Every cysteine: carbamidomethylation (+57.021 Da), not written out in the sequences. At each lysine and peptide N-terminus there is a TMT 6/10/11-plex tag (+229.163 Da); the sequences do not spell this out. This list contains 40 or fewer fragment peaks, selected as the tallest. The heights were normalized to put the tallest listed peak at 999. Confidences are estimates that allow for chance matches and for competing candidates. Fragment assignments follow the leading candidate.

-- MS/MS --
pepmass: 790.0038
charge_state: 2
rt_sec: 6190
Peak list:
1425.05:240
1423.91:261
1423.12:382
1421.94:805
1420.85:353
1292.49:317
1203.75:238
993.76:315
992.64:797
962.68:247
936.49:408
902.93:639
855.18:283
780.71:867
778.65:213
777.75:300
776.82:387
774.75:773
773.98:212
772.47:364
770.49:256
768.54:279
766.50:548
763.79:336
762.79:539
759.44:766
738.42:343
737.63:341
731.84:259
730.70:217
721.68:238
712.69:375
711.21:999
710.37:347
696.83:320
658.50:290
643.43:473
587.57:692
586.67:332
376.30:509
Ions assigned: 376.30 (y1), 586.67 (y3), 587.57 (b1), 643.43 (y4), 658.50 (b2), 774.75 (y5), 780.71 (precursor-H2O++), 936.49 (b4), 992.64 (y7), 993.76 (y7 isotope), 1203.75 (b7)
Potential peptides:
  KAFMGPLK [99%]
Mods: only the fixed ones | Chemical formula: C66[13C]12H130N13[15N]3O15S | Monoisotopic mass: 1577.9936 Da | Mass error: -0.3 ppm | Bonds covered: 6 of 7 | Protein: Large ribosomal subunit protein uL3 (RPL3, P39023) | Position in protein: 386-393

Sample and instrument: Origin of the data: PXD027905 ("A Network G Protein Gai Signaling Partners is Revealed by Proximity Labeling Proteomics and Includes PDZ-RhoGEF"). The sample was prepared from Homo sapiens. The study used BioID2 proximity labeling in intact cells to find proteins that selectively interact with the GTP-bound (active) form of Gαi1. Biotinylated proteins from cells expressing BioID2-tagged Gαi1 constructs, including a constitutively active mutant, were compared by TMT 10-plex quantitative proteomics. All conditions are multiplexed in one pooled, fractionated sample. Digestion protease: trypsin. The spectra come from Orbitrap Fusion, and fragmentation was by CID. Low-resolution MS/MS; allow 0.5 m/z on fragment masses.